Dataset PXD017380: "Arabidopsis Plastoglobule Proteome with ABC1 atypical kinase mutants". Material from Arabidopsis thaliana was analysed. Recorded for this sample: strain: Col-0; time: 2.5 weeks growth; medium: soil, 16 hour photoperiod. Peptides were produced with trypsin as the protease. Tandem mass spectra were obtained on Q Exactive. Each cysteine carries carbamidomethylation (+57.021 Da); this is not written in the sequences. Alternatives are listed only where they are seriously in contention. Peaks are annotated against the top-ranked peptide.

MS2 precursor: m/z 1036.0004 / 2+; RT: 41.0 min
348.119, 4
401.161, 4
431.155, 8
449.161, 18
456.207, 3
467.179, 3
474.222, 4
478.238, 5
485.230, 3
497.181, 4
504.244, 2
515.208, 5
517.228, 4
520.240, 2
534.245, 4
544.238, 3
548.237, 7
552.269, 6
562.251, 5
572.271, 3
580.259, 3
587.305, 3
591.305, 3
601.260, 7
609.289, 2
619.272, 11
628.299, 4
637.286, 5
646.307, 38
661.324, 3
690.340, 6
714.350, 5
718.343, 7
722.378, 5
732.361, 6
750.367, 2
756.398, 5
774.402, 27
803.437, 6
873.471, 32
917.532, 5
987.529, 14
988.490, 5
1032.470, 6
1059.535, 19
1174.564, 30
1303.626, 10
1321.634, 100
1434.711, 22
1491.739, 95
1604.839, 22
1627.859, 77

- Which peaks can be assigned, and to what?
    646.307 y7
  774.402 y8 +K
  873.471 y9 +V
  988.490 y10 +D
  1059.535 y11 +A
  1174.564 y12 +D
  1321.634 y13 +F
  661.324 y13^2+
  1434.711 y14 +I
  1491.739 y15 +G
  1604.839 y16 +L
  467.179 b4
  580.259 b5 +L
  637.286 b6 +G
  750.367 b7 +I
  628.299 y7-H2O
  756.398 y8-H2O
  1303.626 y13-H2O
  348.119 b3-H2O
  562.251 b5-H2O
  619.272 b6-H2O
  732.361 b7-H2O
  552.269 a5
  609.289 a6
  722.378 a7

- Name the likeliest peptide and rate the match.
  YDSTLGIFDADVKPSGDSAL
Match confidence: very high